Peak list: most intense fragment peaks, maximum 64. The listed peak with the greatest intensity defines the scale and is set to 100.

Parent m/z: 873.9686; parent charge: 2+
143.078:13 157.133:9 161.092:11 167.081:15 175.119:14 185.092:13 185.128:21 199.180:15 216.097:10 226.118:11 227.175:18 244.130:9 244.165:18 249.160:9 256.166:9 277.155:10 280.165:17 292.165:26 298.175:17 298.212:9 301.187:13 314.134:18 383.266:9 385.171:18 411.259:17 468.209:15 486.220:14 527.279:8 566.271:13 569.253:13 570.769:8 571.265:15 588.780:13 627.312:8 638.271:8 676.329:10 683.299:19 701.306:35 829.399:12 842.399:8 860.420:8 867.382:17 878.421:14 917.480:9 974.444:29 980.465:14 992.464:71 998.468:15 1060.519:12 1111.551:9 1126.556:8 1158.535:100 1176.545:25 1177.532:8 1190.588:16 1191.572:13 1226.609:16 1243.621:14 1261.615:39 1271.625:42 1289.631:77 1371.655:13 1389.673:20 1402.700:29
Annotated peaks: 1158.535 (b11-H2O); 1289.631 (b12); 992.464 (b9); 1271.625 (b12-H2O); 974.444 (b9-H2O); 1402.700 (b13); 292.165 (b2); 1176.545 (b11); 385.171 (PTDA internal); 314.134 (PTD internal); 298.175 (PSL internal); 280.165 (PSL-H2O internal); 411.259 (PSLI internal); 878.421 (b8); 486.220 (PTDAT internal); 588.780 (b11++); 161.092 (y2); 676.329 (b6); 298.212 (ILA internal); 256.166 (LAA internal); 860.420 (b8-H2O)
Sequence: YKPTDATTNPSLILAAA, confident
Chemical formula: C78H127N19O26
Calculated mass: 1745.9200 Da
Share of listed intensity explained: 49%
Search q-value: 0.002
Source protein: Transaldolase (g.24552, A0A1B6FT49)
Termini: one end was not made by the enzyme
Residues whose order the peaks leave open: Y1-K2, P3-A6, P10-S11, L14-A15

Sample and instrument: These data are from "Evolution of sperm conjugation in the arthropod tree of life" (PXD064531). Experimental condition: organism: Cuerna striata; material: spermatostyles (pooled from several males); extract: SDS-PAGE gel slice, in-gel tryptic digest; fraction: gel slice 4. Proteins were cut into peptides with trypsin. MS used: Orbitrap Fusion Lumos.